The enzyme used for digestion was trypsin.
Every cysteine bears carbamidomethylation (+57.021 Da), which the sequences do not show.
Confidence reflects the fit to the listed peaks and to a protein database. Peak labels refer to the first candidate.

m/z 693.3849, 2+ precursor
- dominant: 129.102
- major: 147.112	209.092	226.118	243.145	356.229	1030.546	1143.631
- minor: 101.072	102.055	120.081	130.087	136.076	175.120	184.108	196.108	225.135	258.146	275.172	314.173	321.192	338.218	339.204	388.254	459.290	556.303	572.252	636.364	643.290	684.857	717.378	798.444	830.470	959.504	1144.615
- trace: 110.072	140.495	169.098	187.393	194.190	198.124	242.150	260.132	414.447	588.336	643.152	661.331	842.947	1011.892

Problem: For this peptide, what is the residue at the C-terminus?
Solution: Lysine (K).

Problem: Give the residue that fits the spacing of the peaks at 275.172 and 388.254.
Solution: Gap: 113.082 | Match: leucine or isoleucine (L/I) | Residue mass: 113.084

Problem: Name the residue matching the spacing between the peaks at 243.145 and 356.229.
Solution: The spacing of 113.084 matches leucine or isoleucine (L/I), whose residue mass is 113.084.

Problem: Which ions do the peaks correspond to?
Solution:
- 101.072: Q immonium
- 102.055: E immonium
- 129.102: y1-H2O
- 130.087: y1-NH3
- 147.112: y1
- 225.135: b2-H2O
- 226.118: b2-NH3
- 242.150: internal LQ
- 243.145: b2
- 258.146: y2-NH3
- 275.172: y2
- 314.173: internal LAE
- 338.218: b3-H2O
- 339.204: b3-NH3
- 356.229: b3
- 388.254: y3
- 459.290: y4
- 556.303: b5
- 588.336: y5
- 636.364: y11 2+
- 717.378: y6
- 798.444: b7
- 830.470: y7
- 959.504: y8
- 1030.546: y9
- 1143.631: y10

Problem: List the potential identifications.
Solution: NKLAELEEALQK
Conf.: near certain

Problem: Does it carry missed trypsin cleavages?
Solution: The count is 1, after K2.

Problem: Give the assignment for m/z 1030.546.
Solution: m/z 1030.546 corresponds to y9, i.e. the last 9 residues (AELEEALQK), charge 1+.